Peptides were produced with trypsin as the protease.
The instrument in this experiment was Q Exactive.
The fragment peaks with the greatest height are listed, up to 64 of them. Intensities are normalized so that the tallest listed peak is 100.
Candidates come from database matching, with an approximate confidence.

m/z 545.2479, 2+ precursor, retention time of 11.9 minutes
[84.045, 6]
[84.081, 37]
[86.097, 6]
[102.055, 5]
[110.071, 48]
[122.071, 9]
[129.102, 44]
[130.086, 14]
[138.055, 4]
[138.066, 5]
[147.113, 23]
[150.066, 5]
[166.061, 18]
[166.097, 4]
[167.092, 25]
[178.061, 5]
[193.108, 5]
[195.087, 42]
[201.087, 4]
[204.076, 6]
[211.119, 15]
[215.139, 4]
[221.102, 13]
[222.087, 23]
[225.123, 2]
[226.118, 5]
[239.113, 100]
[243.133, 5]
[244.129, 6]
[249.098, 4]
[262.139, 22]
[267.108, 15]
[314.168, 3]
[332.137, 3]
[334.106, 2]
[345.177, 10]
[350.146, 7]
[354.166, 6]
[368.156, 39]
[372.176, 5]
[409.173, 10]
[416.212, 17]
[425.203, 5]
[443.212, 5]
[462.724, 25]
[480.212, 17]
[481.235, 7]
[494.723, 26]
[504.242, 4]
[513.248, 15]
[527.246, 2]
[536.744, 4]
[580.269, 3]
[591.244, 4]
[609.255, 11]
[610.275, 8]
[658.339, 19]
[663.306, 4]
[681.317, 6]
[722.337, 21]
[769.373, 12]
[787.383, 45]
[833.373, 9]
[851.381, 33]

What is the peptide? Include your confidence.
* THEIEAM(ox)DK [almost certain]

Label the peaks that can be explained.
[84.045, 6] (E-H2O immonium)
[84.081, 37] (K-NH3 immonium)
[86.097, 6] (L/I immonium)
[102.055, 5] (E immonium)
[110.071, 48] (H immonium)
[122.071, 9] (?)
[129.102, 44] (y1-H2O)
[130.086, 14] (y1-NH3)
[138.055, 4] (?)
[138.066, 5] (?)
[147.113, 23] (y1)
[150.066, 5] (?)
[166.061, 18] (?)
[166.097, 4] (?)
[167.092, 25] (?)
[178.061, 5] (?)
[193.108, 5] (?)
[195.087, 42] (?)
[201.087, 4] (EA internal)
[204.076, 6] (?)
[211.119, 15] (a2)
[215.139, 4] (EI-CO internal)
[221.102, 13] (b2-H2O)
[222.087, 23] (?)
[225.123, 2] (EI-H2O internal)
[226.118, 5] (?)
[239.113, 100] (b2)
[243.133, 5] (EI internal)
[244.129, 6] (y2-H2O)
[249.098, 4] (HE-H2O internal)
[262.139, 22] (y2)
[267.108, 15] (HE internal)
[314.168, 3] (IEA internal)
[332.137, 3] (?)
[334.106, 2] (AM(ox)D internal)
[345.177, 10] (y3-CH4SO)
[350.146, 7] (b3-H2O)
[354.166, 6] (EIE-H2O internal)
[368.156, 39] (b3)
[372.176, 5] (EIE internal)
[409.173, 10] (y3)
[416.212, 17] (y4-CH4SO)
[425.203, 5] (?)
[443.212, 5] (EIEA internal)
[462.724, 25] (y8-CH4SO++)
[480.212, 17] (y4)
[481.235, 7] (b4)
[494.723, 26] (y8++)
[504.242, 4] (?)
[513.248, 15] (precursor-CH4SO++)
[527.246, 2] (?)
[536.744, 4] (?)
[580.269, 3] (?)
[591.244, 4] (y5-H2O)
[609.255, 11] (y5)
[610.275, 8] (b5)
[658.339, 19] (y6-CH4SO)
[663.306, 4] (b6-H2O)
[681.317, 6] (b6)
[722.337, 21] (y6)
[769.373, 12] (?)
[787.383, 45] (y7-CH4SO)
[833.373, 9] (y7-H2O)
[851.381, 33] (y7)